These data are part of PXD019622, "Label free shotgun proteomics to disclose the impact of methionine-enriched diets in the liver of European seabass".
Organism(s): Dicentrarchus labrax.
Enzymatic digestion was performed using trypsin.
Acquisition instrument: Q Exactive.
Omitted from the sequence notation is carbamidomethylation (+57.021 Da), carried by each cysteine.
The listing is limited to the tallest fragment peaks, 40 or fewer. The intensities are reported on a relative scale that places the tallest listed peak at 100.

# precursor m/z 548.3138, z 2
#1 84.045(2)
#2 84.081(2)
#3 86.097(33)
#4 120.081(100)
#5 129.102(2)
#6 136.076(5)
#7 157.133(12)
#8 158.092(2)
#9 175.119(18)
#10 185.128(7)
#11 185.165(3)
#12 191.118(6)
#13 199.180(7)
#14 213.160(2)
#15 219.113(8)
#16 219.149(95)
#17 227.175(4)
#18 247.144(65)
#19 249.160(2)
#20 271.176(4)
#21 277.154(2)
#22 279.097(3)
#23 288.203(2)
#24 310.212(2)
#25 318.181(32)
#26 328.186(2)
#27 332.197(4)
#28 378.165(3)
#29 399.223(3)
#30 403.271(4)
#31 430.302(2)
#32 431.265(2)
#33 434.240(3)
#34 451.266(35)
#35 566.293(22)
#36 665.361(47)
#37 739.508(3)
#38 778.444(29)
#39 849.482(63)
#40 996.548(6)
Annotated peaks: 120.081 [imm F]; 665.361 [y5]; 451.266 [y3]; 86.097 [imm L/I]; 318.181 [b3]; 778.444 [y6]; 566.293 [y4]; 175.119 [y1]; 219.113 [b2]; 191.118 [a2]; 136.076 [imm Y]; 271.176 [y2-NH3]; 403.271 [a4]; 378.165 [int(VDY)]; 434.240 [y3-NH3]; 279.097 [int(DY)]; 185.165 [int(VL-CO)]; 213.160 [int(VL)]; 328.186 [int(LVD)]; 288.203 [y2]; 249.160 [int(YI-CO)]; 158.092 [y1-NH3]; 277.154 [int(YI)]; 431.265 [b4]
Ranked matches:
* FAVLVDYIR (99%)
Explained intensity: 57%
Source protein: E3 ubiquitin-protein ligase HUWE1 (huwe1, A0A8C4I1S7)
Protein positions: 4184-4192
Species: Dicentrarchus labrax
Peptide ends: one end was not made by the enzyme